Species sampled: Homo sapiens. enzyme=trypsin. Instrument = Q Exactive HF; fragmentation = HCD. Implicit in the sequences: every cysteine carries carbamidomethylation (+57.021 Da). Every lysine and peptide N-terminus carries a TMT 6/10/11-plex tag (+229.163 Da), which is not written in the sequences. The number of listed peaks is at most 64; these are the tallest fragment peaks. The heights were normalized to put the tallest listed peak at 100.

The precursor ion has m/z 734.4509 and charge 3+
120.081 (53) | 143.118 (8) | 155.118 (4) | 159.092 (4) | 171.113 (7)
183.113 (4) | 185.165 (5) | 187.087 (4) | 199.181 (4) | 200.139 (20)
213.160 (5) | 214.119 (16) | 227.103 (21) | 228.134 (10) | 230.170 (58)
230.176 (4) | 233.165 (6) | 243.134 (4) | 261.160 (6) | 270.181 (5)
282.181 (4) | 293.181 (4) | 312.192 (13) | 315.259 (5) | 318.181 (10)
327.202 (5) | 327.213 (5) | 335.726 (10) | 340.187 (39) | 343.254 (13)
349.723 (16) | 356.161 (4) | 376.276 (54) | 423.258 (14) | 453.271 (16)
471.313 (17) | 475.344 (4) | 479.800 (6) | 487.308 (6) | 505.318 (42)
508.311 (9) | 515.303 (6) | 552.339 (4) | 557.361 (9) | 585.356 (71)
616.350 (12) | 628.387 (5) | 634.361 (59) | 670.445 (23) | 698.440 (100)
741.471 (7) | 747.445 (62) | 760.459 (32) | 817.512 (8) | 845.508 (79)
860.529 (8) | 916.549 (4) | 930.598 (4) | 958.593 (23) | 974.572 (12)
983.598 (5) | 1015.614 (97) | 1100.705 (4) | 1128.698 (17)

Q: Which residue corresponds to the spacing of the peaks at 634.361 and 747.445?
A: A gap of 113.084 fits leucine or isoleucine (L/I), residue mass 113.084.

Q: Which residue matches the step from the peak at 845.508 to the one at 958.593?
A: The gap equals 113.085 and corresponds to leucine or isoleucine (L/I), which has a residue mass of 113.084.

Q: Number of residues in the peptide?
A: 15 residues in total.

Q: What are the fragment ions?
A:
| m/z | ion |
|---|---|
| 376.276 | y1 |
| 505.318 | y2 |
| 634.361 | y3 |
| 747.445 | y4 |
| 860.529 | y5 |
| 974.572 | y6 |
| 343.254 | b1 |
| 471.313 | b2 |
| 585.356 | b3 |
| 698.440 | b4 |
| 845.508 | b5 |
| 958.593 | b6 |
| 1015.614 | b7 |
| 1128.698 | b8 |
| 487.308 | y2-H2O |
| 616.350 | y3-H2O |
| 315.259 | a1 |
| 557.361 | a3 |
| 670.445 | a4 |
| 817.512 | a5 |
| 930.598 | a6 |
| 1100.705 | a8 |
| 143.118 | internal-LG-CO |
| 171.113 | internal-LG |
| 185.165 | internal-LV-CO |
| 200.139 | internal-NI-CO |
| 213.160 | internal-LV |
| 214.119 | internal-VN |
| 228.134 | internal-NI |
| 233.165 | internal-IF-CO |
| 243.134 | internal-IE |
| 261.160 | internal-IF |
| 270.181 | internal-GLV |
| 318.181 | internal-FLG |
| 327.202 | internal-LVN |
| 120.081 | immonium F |
| 230.170 | tag ion |

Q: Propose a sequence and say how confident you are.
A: LQNIFLGLVNIIEEK [99%]

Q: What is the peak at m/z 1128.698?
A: What appears at m/z 1128.698 is b8, namely the first 8 residues (LQNIFLGL), charge 1+.